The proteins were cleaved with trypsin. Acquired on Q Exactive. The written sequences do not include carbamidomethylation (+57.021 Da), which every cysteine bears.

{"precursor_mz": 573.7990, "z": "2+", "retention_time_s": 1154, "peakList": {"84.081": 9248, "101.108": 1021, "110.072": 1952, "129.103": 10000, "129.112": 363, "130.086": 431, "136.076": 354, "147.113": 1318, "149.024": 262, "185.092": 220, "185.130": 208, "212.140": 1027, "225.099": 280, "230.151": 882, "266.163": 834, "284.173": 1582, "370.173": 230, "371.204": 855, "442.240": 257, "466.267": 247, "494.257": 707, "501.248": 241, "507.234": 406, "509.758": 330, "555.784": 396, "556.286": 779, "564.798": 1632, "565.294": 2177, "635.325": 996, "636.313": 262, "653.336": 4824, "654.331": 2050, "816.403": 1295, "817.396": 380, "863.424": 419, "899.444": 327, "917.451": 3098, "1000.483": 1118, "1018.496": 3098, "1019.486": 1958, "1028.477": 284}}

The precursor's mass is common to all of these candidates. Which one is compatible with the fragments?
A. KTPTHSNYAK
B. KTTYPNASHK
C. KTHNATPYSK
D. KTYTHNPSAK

The answer is B, KTTYPNASHK. Matched b and y ions per candidate: 6 for A, 14 for B, 8 for C and 8 for D.

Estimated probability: 99%
Ion assignments: y1-H2O 129.103; immonium K-NH3 84.081; y6 653.336; y8 917.451; y9 1018.496; precursor-NH3 2+ 565.294; immonium H 110.072; precursor-H2O 2+ 564.798; y2 284.173; y1 147.113; y7 816.403; b9 1000.483; b2-H2O 212.140; a1 101.108; y6-H2O 635.325; b2 230.151; y3 371.204; y2-H2O 266.163; y5 556.286; b4 494.257; y1-NH3 130.086; b8 863.424; int. PNASH 507.234; immonium Y 136.076; y9 2+ 509.758; y8-H2O 899.444; int. SH 225.099; y6-NH3 636.313; y4 442.240; a4 466.267; int. PNAS 370.173